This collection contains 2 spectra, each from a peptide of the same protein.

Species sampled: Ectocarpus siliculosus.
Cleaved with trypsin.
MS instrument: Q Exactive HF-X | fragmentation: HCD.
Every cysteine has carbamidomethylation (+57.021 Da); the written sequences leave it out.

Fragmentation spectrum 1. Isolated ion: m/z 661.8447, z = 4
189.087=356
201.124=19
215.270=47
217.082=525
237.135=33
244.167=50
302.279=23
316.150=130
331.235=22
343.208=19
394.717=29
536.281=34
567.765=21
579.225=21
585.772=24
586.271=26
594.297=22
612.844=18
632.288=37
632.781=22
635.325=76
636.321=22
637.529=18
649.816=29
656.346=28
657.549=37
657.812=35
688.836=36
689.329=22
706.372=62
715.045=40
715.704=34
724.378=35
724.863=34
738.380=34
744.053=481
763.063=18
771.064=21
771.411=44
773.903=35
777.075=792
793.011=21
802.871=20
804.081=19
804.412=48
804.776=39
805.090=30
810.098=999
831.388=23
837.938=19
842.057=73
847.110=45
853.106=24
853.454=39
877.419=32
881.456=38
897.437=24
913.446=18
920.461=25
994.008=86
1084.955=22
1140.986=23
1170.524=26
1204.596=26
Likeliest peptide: SEVVSRPQSQVSRPQSSVAGNFAAR, 0.99
Fragment matches:
189.087=356 "a2"
201.124=19 "?"
215.270=47 "?"
217.082=525 "b2"
237.135=33 "?"
244.167=50 "?"
302.279=23 "?"
316.150=130 "b3"
331.235=22 "?"
343.208=19 "int(VSR)"
394.717=29 "?"
536.281=34 "?"
567.765=21 "?"
579.225=21 "?"
585.772=24 "?"
586.271=26 "?"
594.297=22 "y12-17^2"
612.844=18 "?"
632.288=37 "?"
632.781=22 "?"
635.325=76 "y6"
636.321=22 "?"
637.529=18 "?"
649.816=29 "?"
656.346=28 "?"
657.549=37 "?"
657.812=35 "?"
688.836=36 "?"
689.329=22 "y7-17"
706.372=62 "y7"
715.045=40 "y20^3"
715.704=34 "?"
724.378=35 "y14^2"
724.863=34 "?"
738.380=34 "b7-17"
744.053=481 "y21^3"
763.063=18 "?"
771.064=21 "?"
771.411=44 "?"
773.903=35 "y15^2"
777.075=792 "y22^3"
793.011=21 "?"
802.871=20 "?"
804.081=19 "?"
804.412=48 "?"
804.776=39 "?"
805.090=30 "?"
810.098=999 "y23^3"
831.388=23 "?"
837.938=19 "y16^2"
842.057=73 "?"
847.110=45 "?"
853.106=24 "y24^3"
853.454=39 "?"
877.419=32 "?"
881.456=38 "y17^2"
897.437=24 "?"
913.446=18 "?"
920.461=25 "b17^2"
994.008=86 "y19^2"
1084.955=22 "?"
1140.986=23 "?"
1170.524=26 "?"
1204.596=26 "y12"

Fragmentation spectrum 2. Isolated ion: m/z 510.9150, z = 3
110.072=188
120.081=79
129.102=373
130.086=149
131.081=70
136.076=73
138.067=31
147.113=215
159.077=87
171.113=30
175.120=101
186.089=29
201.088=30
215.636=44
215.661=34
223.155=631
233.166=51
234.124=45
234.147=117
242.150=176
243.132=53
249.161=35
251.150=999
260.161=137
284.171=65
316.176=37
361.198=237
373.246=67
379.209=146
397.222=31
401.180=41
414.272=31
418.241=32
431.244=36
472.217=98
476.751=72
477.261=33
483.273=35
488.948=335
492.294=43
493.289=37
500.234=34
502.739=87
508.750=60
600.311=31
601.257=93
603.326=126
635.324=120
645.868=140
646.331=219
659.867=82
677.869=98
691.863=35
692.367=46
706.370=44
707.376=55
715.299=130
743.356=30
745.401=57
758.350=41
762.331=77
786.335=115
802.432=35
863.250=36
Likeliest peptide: REDAENAVSQFHK, 0.99
Fragment matches:
110.072=188 "immonium H"
120.081=79 "immonium F"
129.102=373 "y1-18"
130.086=149 "y1-17"
131.081=70 "?"
136.076=73 "?"
138.067=31 "?"
147.113=215 "y1"
159.077=87 "?"
171.113=30 "?"
175.120=101 "?"
186.089=29 "?"
201.088=30 "?"
215.636=44 "?"
215.661=34 "?"
223.155=631 "?"
233.166=51 "?"
234.124=45 "?"
234.147=117 "?"
242.150=176 "?"
243.132=53 "?"
249.161=35 "?"
251.150=999 "?"
260.161=137 "?"
284.171=65 "y2"
316.176=37 "?"
361.198=237 "?"
373.246=67 "?"
379.209=146 "?"
397.222=31 "?"
401.180=41 "b3"
414.272=31 "?"
418.241=32 "?"
431.244=36 "y3"
472.217=98 "b4"
476.751=72 "?"
477.261=33 "?"
483.273=35 "?"
488.948=335 "?"
492.294=43 "?"
493.289=37 "?"
500.234=34 "?"
502.739=87 "?"
508.750=60 "?"
600.311=31 "?"
601.257=93 "b5"
603.326=126 "?"
635.324=120 "?"
645.868=140 "?"
646.331=219 "y5"
659.867=82 "?"
677.869=98 "?"
691.863=35 "?"
692.367=46 "?"
706.370=44 "?"
707.376=55 "?"
715.299=130 "b6"
743.356=30 "?"
745.401=57 "y6"
758.350=41 "?"
762.331=77 "?"
786.335=115 "b7"
802.432=35 "?"
863.250=36 "?"

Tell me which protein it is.
RRM domain-containing protein (Esi_0370_0009, D8LLT1).

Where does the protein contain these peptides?
SEVVSRPQSQVSRPQSSVAGNFAAR (37-61), REDAENAVSQFHK (158-170).

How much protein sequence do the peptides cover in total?
Covered residues: 38/498 (8%).